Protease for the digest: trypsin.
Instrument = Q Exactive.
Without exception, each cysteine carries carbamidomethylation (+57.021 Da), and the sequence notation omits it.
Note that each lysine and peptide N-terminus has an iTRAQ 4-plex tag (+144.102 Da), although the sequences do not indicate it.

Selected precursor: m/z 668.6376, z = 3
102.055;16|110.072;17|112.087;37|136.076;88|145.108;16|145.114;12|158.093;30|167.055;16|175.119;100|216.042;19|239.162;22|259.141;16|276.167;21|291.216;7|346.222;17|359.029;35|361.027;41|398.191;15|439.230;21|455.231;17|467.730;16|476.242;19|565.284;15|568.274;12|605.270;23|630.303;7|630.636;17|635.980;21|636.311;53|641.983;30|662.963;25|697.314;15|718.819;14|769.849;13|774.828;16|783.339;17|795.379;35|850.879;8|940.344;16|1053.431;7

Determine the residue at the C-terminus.
R = arginine.

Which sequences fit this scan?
{"SREYDRLY[+79.9663]EEYTR": "confident, 99%"}

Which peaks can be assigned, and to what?
175.119 [y(1)], 276.167 [y(2)], 439.230 [y(3)], 568.274 [y(4)], 697.314 [y(5)], 940.344 [y(6)], 1053.431 [y(7)], 605.270 [y(8)++], 795.379 [b(5)], 398.191 [b(5)++], 476.242 [b(6)++], 718.819 [b(9)++], 783.339 [b(10)++], 158.093 [y(1)-NH3], 467.730 [b(6)-NH3++], 774.828 [b(10)-NH3++], 635.980 [precursor-H3PO4+++], 662.963 [precursor-NH3+++], 102.055 [immonium E], 112.087 [immonium R-NH3], 136.076 [immonium Y], 216.042 [immonium Y(ph)], 145.108 [intact tag]

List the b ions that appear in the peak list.
b5, b6, b9 and b10.

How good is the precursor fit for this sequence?
theoretical_mz=668.6375; error=+0.1 ppm.

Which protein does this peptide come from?
Phosphatidylinositol 3-kinase regulatory subunit alpha (Pik3r1, P26450), residues 460 to 472.

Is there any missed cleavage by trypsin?
2, C-terminal to R2 and R6.